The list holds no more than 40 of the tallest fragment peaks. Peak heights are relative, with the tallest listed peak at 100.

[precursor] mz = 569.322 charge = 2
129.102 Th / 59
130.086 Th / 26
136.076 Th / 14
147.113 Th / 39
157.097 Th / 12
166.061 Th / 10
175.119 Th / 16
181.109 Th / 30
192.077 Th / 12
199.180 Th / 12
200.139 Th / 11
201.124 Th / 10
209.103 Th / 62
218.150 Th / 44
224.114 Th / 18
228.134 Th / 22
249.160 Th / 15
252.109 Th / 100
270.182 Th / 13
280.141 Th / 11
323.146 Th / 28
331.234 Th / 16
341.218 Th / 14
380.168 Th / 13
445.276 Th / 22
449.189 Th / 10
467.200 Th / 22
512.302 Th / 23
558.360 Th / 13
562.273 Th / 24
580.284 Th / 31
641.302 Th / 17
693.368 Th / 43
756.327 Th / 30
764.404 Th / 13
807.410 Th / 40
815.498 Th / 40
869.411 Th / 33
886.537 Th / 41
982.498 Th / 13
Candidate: (carb)-AHAGSLLNLAK
Estimated probability: 99%
Alternative assignments: none close
Formula: C49H84N16O15; Theoretical neutral mass: 1136.6302 Da; Share of listed intensity explained: 78%; From protein: Nucleolar protein 58 (NOP58, Q9Y2X3); Position in protein: 300-310; Protein's organism: Homo sapiens; Observed mass: 1136.629 Da
Explained peaks:
129.102 Th / 59 y1-H2O
130.086 Th / 26 y1-NH3
136.076 Th / 14 ?
147.113 Th / 39 y1
157.097 Th / 12 ?
166.061 Th / 10 ?
175.119 Th / 16 ?
181.109 Th / 30 int. HA-CO
192.077 Th / 12 ?
199.180 Th / 12 ?
200.139 Th / 11 y2-H2O
201.124 Th / 10 y2-NH3
209.103 Th / 62 int. HA
218.150 Th / 44 y2
224.114 Th / 18 a2
228.134 Th / 22 int. LN
249.160 Th / 15 ?
252.109 Th / 100 b2
270.182 Th / 13 ?
280.141 Th / 11 ?
323.146 Th / 28 b3
331.234 Th / 16 y3
341.218 Th / 14 int. LLN
380.168 Th / 13 b4
445.276 Th / 22 y4
449.189 Th / 10 b5-H2O
467.200 Th / 22 b5
512.302 Th / 23 y10++
558.360 Th / 13 y5
562.273 Th / 24 b6-H2O
580.284 Th / 31 b6
641.302 Th / 17 ?
693.368 Th / 43 b7
756.327 Th / 30 ?
764.404 Th / 13 ?
807.410 Th / 40 b8
815.498 Th / 40 y8
869.411 Th / 33 ?
886.537 Th / 41 y9
982.498 Th / 13 ?

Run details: The sample is from Homo sapiens. Recorded for this sample: clinical group: histologically normal; time: adult; material: monocytes; extract: basic reversed-phase peptide fractionation; method: basic reversed-phase fractionation, LTQ Orbitrap Elite; fraction: 22. Fragmentation = HCD.